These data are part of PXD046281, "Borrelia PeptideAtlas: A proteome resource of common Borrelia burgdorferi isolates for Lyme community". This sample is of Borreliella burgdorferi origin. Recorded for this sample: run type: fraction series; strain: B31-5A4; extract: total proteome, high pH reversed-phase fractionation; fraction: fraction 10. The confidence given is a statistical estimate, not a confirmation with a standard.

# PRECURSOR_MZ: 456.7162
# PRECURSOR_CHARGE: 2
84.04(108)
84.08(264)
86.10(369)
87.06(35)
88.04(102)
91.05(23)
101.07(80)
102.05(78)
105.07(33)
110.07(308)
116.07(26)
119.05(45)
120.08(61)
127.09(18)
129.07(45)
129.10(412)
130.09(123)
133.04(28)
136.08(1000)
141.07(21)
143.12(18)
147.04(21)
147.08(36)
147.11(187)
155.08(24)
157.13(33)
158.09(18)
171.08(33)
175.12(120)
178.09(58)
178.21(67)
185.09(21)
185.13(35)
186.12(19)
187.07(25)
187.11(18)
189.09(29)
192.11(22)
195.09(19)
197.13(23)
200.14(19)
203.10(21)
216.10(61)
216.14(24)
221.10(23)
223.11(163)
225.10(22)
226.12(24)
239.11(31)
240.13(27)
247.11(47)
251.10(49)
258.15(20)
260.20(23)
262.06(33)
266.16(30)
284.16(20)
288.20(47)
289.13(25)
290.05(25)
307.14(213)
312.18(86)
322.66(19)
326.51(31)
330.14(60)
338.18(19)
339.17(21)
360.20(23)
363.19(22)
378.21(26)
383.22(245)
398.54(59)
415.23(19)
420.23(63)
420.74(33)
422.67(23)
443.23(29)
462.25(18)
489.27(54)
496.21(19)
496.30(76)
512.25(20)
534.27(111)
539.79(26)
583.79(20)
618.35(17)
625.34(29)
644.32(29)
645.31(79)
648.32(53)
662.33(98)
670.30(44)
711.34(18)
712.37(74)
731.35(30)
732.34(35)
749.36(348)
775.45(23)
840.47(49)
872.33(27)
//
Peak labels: [(147.11, "y(1) +K"), (307.14, "y(2) +C(+57.02)"), (420.23, "y(3) +I"), (534.27, "y(4) +N"), (662.33, "y(5) +Q"), (749.36, "y(6) +S"), (251.10, "b(2) +YS"), (129.10, "y(1)-H2O"), (130.09, "y(1)-NH3"), (289.13, "y(2)-H2O"), (645.31, "y(5)-NH3"), (731.35, "y(6)-H2O"), (732.34, "y(6)-NH3"), (223.11, "a(2)"), (216.10, "internal-SQ"), (330.14, "internal-SQN"), (443.23, "internal-SQNI"), (84.04, "imm. Q-NH3"), (84.08, "imm. K-NH3"), (86.10, "imm. L/I"), (87.06, "imm. N"), (101.07, "imm. Q"), (133.04, "imm. C(cam)"), (136.08, "imm. Y")]
Interpretation: YSQNIC(+57.02)K (near certain)
PTMs: carbamidomethylation on C6
Formula: C38H61N11O13S
Mass error: +0.8 ppm
Matched intensity: 56%
Measured neutral mass: 911.418 Da
Residues whose order the peaks leave open: none